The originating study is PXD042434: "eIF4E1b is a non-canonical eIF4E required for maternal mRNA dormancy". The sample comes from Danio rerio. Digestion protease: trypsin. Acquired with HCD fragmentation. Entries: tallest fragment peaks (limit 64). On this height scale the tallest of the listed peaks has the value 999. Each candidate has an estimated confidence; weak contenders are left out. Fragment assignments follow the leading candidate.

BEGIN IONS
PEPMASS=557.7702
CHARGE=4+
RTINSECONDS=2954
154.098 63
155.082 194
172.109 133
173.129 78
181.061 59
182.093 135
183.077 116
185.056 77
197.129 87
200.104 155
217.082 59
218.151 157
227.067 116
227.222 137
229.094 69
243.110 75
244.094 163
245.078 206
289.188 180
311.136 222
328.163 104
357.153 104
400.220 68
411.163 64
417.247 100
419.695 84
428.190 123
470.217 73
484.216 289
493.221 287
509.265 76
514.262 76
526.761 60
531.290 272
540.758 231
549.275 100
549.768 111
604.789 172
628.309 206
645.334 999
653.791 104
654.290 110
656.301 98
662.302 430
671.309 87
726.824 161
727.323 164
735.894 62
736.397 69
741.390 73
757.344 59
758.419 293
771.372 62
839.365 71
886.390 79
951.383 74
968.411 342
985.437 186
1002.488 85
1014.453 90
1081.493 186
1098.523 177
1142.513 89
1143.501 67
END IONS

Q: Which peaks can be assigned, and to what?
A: 172.109 is a2, 182.093 is b2-18, 183.077 is b2-17, 200.104 is b2, 217.082 is DE-28 internal, 218.151 is y2, 227.067 is DE-18 internal, 229.094 is NN internal, 243.110 is NQ internal, 244.094 is QD internal, 245.078 is DE internal, 289.188 is y3, 311.136 is b3-17, 328.163 is b3, 357.153 is NNQ internal, 400.220 is y4-17, 417.247 is y4, 419.695 is b7-18(2+), 428.190 is NNQA internal, 484.216 is b8-18(2+), 493.221 is b8(2+), 514.262 is y5-17, 531.290 is y5, 540.758 is b9-18(2+), 549.768 is b9(2+), 604.789 is b10-18(2+), 628.309 is y6-17, 645.334 is y6, 662.302 is b11-18(2+), 671.309 is b11(2+), 726.824 is b12-18(2+), 727.323 is b12-18(2+) 13C, 741.390 is y7-17, 758.419 is y7, 839.365 is b7-17, 968.411 is b8-17, 985.437 is b8, 1002.488 is y9, 1081.493 is b9-17, 1098.523 is b9

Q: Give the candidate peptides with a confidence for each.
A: {"QAQQERDELQDEINNQAAK": 0.99}

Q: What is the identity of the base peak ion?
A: The ion y6 gives the peak at m/z 645.334; it corresponds to the last 6 residues (NNQAAK), charge 1+.